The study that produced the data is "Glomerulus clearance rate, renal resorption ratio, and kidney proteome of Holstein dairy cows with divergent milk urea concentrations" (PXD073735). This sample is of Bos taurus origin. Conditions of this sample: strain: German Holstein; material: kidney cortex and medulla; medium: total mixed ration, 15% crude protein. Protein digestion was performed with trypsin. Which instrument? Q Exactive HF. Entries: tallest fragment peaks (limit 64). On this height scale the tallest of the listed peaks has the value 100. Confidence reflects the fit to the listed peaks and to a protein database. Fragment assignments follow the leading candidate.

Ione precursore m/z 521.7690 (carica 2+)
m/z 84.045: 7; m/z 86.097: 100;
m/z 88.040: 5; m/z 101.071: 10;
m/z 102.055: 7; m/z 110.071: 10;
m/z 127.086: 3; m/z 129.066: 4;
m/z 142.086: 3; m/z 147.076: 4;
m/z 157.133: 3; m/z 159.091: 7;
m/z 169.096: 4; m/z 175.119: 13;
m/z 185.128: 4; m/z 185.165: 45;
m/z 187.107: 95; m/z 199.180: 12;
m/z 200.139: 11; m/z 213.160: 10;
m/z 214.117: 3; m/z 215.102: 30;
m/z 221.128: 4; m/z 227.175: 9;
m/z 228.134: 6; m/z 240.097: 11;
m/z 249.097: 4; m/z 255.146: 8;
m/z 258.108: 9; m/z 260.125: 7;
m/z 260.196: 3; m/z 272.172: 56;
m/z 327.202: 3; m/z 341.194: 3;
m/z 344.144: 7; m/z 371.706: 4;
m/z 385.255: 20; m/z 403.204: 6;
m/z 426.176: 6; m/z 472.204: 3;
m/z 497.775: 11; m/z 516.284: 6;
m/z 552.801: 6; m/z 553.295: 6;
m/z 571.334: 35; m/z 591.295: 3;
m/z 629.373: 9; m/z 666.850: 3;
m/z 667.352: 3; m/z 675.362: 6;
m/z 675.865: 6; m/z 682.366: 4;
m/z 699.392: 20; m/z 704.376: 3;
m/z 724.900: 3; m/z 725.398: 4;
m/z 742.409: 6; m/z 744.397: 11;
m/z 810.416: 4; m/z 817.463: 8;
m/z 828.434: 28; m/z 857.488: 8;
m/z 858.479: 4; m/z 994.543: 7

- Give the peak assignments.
  - 175.119: y1
- 272.172: y2
- 385.255: y3
- 571.334: y4
- 699.392: y5
- 828.434: y6
- 215.102: b2
- 344.144: b3
- 472.204: b4
- 255.146: y2-NH3
- 682.366: y5-NH3
- 88.040: a1
- 187.107: a2
- 240.097: internal EQ-H2O
- 258.108: internal EQ
- 84.045: immonium E-H2O
- 86.097: immonium L/I
- 101.071: immonium Q
- 102.055: immonium E
- 159.091: immonium W

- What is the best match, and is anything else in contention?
  DVEQWLPR [99%]